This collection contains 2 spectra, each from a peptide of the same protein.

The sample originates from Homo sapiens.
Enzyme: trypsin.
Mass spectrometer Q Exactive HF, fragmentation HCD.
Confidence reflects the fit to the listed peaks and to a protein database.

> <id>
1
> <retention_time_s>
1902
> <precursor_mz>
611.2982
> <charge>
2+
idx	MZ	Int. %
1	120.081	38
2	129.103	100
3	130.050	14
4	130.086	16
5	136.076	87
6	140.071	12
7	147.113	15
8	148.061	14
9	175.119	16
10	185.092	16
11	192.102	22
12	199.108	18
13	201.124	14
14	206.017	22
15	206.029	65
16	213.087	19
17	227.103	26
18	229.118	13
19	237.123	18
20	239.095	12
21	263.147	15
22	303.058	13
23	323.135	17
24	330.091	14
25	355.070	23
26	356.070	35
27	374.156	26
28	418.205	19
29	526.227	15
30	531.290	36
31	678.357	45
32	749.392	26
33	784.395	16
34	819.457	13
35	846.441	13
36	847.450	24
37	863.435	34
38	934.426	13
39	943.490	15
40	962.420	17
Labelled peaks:
175.119 → y_1 +R
418.205 → y_3 +NE
531.290 → y_4 +L
678.357 → y_5 +F
749.392 → y_6 +A
863.435 → y_7 +N
213.087 → b_2-H2O
526.227 → b_5-H2O
120.081 → F immonium
Suggested sequence: ETQNAFLNER (0.99)

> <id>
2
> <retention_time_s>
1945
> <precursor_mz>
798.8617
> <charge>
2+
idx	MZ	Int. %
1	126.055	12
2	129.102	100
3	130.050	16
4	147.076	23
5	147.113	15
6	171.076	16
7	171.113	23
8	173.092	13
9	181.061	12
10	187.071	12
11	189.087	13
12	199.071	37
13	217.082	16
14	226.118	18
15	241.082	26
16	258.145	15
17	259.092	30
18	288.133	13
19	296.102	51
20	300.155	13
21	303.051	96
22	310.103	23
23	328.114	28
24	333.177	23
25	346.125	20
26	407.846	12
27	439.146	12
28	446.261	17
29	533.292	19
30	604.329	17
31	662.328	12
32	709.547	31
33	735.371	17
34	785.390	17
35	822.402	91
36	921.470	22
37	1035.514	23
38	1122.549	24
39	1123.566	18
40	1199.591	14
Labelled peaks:
147.113 → y_1 +K
333.177 → y_3 +GE
446.261 → y_4 +L
533.292 → y_5 +S
604.329 → y_6 +A
735.371 → y_7 +M
822.402 → y_8 +S
921.470 → y_9 +V
1035.514 → y_10 +N
1122.549 → y_11 +S
217.082 → b_2 +ES
346.125 → b_3 +E
129.102 → y_1-H2O
258.145 → y_2-H2O
199.071 → b_2-H2O
328.114 → b_3-H2O
189.087 → a_2
300.155 → int LGE
Suggested sequence: ESEESNVSMASLGEK (0.99)

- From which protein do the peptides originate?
  Secretogranin-1 (CHGB, P05060).

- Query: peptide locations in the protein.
  ETQNAFLNER (193-202), ESEESNVSMASLGEK (310-324).

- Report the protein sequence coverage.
  Covered residues: 25/677 (4%).